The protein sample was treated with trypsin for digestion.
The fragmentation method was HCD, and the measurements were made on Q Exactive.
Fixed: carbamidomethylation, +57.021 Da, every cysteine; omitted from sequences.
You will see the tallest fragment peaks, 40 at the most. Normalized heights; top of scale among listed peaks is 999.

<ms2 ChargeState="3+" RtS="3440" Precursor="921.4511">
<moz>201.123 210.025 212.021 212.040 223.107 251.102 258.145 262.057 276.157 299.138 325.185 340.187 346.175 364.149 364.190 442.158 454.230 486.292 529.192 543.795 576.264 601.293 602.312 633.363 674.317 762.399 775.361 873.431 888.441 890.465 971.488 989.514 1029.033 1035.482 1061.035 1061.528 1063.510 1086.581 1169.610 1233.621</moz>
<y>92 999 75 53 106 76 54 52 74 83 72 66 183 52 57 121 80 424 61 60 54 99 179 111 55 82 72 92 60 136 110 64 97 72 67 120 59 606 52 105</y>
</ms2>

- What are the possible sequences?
  1) ISYYDPDSKM(ox)VTLM(ox)PVQEFPIEK (firm)

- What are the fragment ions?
  201.123 b2; 223.107 internal SY-CO; 251.102 internal SY; 258.145 y2-H2O; 276.157 y2; 325.185 internal PVQ; 340.187 internal PIE; 346.175 b3-H2O; 364.190 b3; 442.158 internal YYD; 454.230 internal PVQE; 486.292 y4; 529.192 internal SYYD; 543.795 y9++; 633.363 y5; 674.317 internal PDSKM(ox)V; 762.399 y6; 873.431 y7-NH3; 890.465 y7; 989.514 y8; 1029.033 y18-CH4SO++; 1061.035 y18++; 1061.528 y18++ isotope; 1086.581 y9; 1233.621 y10

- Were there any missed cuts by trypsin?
  1, after K9.